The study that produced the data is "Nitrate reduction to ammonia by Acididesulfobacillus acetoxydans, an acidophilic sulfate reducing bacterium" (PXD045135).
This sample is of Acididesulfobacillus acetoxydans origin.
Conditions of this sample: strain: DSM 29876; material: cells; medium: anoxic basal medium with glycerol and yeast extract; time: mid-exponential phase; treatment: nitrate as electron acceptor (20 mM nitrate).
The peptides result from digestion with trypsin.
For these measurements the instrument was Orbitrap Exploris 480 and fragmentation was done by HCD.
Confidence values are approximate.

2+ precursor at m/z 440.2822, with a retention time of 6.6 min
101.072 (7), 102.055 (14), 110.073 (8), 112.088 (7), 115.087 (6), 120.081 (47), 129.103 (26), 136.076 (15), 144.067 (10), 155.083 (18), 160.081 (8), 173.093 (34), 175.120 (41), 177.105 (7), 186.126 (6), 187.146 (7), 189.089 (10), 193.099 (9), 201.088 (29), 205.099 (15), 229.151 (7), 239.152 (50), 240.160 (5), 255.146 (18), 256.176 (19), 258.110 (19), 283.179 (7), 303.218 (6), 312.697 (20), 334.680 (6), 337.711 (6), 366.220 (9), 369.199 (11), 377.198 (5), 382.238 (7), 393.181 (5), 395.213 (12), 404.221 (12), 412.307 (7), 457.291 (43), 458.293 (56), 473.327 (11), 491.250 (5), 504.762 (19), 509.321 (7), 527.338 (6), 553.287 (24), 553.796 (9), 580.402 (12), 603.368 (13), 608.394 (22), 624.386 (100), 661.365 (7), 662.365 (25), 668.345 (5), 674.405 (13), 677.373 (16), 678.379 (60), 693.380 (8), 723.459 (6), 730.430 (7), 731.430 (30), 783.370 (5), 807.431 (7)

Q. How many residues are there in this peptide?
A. It has 8 residues.

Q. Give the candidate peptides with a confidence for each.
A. VRPGVVPR
Est. probability: 98%

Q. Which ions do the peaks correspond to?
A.
  175.12 y1 +R
  527.34 y5
  624.39 y6 +P
  312.70 y6^2
  256.18 b2 +VR
  509.32 b5 +PGV
  608.39 b6 +V
  255.15 y2-NH3
  382.24 y7-NH3^2
  239.15 b2-NH3
  112.09 imm(R-NH3)

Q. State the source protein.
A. Pyridoxal phosphate homeostasis protein (DEACI_0174, A0A8S0VYB7), residues 189 to 196.

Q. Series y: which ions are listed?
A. y1, y5 and y6.

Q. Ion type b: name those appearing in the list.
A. b2, b5 and b6.

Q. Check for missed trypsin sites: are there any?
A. Zero.